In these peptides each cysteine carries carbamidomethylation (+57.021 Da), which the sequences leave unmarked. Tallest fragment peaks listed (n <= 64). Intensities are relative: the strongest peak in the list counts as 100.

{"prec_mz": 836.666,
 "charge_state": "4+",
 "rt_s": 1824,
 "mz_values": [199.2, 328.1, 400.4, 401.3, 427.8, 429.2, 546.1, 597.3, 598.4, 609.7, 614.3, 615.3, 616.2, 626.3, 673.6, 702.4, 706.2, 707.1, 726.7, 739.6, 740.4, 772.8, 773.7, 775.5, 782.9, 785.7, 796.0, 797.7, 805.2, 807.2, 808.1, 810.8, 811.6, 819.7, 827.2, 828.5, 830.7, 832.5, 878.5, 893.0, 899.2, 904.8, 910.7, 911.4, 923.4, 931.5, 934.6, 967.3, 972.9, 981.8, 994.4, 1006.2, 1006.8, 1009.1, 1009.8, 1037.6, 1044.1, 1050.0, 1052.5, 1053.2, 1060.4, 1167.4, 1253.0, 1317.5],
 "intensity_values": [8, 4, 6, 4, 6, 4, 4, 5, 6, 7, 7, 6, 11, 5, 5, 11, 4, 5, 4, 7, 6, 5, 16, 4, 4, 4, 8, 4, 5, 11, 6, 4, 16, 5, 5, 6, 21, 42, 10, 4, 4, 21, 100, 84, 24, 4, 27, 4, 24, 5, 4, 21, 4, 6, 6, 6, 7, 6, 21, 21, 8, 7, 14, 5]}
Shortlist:
  TPETNAPQGNTQSGDGKDTARPVPAPQVQPQR with an M+1 precursor | weak, 50%
  TPETN[+0.9840]APQGNTQSGDGKDTARPVPAPQVQPQR | very weak, 15%
  TPETNAPQGN[+0.9840]TQSGDGKDTARPVPAPQVQPQR | very weak, 10%
Observed mass: 3342.635 Da (M+1 peak)
Labelled peaks, assuming the first: b2 at 199.2, b3 at 328.1, y3 at 400.4, b4 at 429.2, b6-NH3 at 597.3, b6 at 614.3, y20+++ at 702.4, a8 at 811.6, y15++ at 830.7, b9-H2O or y25+++ at 878.5, y26+++ at 910.7, y8 or y17++ at 923.4, y27+++ at 934.6, y29+++ at 1006.2, y19++ at 1009.1, y20++ at 1052.5, y22++ at 1167.4, y24++ at 1253.0

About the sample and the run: The origin of the sample is Methylorubrum extorquens PA1. Sample details: strain: PA1; material: bacterial cells. Proteolysis: trypsin. Spectra were recorded on Orbitrap Fusion using HCD fragmentation. Low-resolution MS/MS; allow 0.5 m/z on fragment masses.